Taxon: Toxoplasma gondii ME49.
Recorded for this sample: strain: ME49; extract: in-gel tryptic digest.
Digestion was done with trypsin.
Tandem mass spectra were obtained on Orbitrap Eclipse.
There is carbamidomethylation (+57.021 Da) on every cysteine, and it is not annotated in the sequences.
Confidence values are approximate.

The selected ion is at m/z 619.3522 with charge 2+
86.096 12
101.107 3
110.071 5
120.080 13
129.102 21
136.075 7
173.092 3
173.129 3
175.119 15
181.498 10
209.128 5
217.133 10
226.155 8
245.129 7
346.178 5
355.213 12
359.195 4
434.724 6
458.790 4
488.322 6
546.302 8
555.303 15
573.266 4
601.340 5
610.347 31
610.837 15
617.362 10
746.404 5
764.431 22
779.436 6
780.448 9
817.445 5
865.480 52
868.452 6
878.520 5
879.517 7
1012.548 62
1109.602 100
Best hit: KPFTFELSIR 99%
Modifications: none; Chemical formula: C59H92N14O15; Theoretical neutral mass: 1236.6867 Da; Error: +2.6 ppm; Bonds covered: 7 of 9; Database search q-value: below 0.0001; Protein's organism: Toxoplasma gondii
Ions assigned: y9 = 1109.602, y8 = 1012.548, y7 = 865.480, prec-H2O++ = 610.347, y6 = 764.431, y9++ = 555.303, y1 = 175.119, prec-NH3++ = 610.837, immonium F = 120.080, immonium L/I = 86.096, b3-H2O = 355.213, y5 = 617.362, internal PF-CO = 217.133, y9-H2O++ = 546.302, b2 = 226.155, internal PF = 245.129, y4 = 488.322, internal PFT = 346.178, b2-NH3 = 209.128, a1 = 101.107